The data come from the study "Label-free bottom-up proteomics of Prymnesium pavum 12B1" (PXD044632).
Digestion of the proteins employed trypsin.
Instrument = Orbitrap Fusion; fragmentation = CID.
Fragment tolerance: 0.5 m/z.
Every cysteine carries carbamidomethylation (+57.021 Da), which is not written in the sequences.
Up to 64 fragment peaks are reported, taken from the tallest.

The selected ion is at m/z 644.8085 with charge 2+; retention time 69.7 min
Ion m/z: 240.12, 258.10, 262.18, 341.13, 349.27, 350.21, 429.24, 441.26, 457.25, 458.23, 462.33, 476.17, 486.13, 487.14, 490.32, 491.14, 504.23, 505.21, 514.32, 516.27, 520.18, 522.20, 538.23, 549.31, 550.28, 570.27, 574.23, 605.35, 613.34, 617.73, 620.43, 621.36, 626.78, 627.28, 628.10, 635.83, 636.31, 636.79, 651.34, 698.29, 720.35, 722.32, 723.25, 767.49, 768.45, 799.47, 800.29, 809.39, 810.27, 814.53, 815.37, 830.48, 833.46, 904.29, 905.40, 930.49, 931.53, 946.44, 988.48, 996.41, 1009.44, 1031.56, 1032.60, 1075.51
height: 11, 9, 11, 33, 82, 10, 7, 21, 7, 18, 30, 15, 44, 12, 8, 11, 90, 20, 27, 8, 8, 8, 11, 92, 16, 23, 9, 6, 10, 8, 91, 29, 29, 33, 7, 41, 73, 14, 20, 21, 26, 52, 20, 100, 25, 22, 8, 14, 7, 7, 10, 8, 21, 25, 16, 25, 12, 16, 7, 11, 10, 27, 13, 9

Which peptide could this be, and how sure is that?
1. EQTYFASLSSR - very high

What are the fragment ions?
b2-H2O 240.12, b2 258.10, y2 262.18, b3-H2O 341.13, y3 349.27, y3+i 350.21, y4 462.33, b4-H2O 504.23, y9²⁺ 516.27, b4 522.20, y5 549.31, y5+i 550.28, y6 620.43, y6+i 621.36, parent-H2O²⁺ 635.83, b5-H2O 651.34, b6-H2O 722.32, b6-H2O+i 723.25, y7 767.49, y7+i 768.45, b7-H2O 809.39, b7-H2O+i 810.27, y8 930.49, y8+i 931.53, b9-H2O 1009.44, y9 1031.56, y9+i 1032.60

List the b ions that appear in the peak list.
b2 and b4.